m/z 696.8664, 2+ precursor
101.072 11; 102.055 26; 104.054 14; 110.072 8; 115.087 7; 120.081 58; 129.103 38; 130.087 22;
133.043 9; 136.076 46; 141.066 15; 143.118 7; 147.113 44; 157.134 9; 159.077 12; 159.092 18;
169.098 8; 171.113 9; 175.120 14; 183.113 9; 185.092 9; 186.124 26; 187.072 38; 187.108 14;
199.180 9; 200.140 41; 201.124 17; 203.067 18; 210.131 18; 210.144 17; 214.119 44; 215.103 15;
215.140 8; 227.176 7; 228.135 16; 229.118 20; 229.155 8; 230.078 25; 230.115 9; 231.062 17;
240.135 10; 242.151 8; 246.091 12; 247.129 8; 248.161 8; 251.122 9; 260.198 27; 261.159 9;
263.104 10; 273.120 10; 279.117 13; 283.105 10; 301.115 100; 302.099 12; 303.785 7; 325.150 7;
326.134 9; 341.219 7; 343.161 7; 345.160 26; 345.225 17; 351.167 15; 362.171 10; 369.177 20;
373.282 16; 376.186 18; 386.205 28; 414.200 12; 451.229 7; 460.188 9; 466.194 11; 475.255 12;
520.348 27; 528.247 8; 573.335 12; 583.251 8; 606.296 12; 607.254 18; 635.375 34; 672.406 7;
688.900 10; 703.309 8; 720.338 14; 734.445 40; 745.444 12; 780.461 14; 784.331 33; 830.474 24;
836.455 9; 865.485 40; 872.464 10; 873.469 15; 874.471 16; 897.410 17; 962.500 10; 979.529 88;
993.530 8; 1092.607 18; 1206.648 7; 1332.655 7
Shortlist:
- ADNINMVDFLIK: high
Modifications: none; Formula: C62H101N15O19S; Bond coverage: 10 of 11; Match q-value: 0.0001; Protein match: Uncharacterized protein LOC116300680 isoform X1 (LOC116300680, A0A6P8IFD1); Peptide ends: one end was not made by the enzyme; Order taken from the database: A1-D2
Peak identities:
immonium M	104.05
immonium F	120.08
y1-H2O	129.10
y1-NH3	130.09
y1	147.11
a2	159.08
b2	187.07
y2	260.20
a3	273.12
b3-H2O	283.11
b3	301.12
internal DNI	343.16
internal NMV	345.16
internal VDF	362.17
y3	373.28
internal DFL	376.19
a4	386.21
b4	414.20
internal NMVD	460.19
internal VDFL	475.26
y4	520.35
b5	528.25
y5	635.38
y6	734.45
y7	865.49
y8-NH3	962.50
y8	979.53
y9	1092.61
y10	1206.65

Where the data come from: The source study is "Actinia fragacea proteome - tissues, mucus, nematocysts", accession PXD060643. The sample originates from Actinia fragacea. Conditions of this sample: extract: SDT buffer protein extract, trypsin digest. The proteins underwent trypsin digestion. Acquisition details: instrument Q Exactive HF, fragmentation HCD.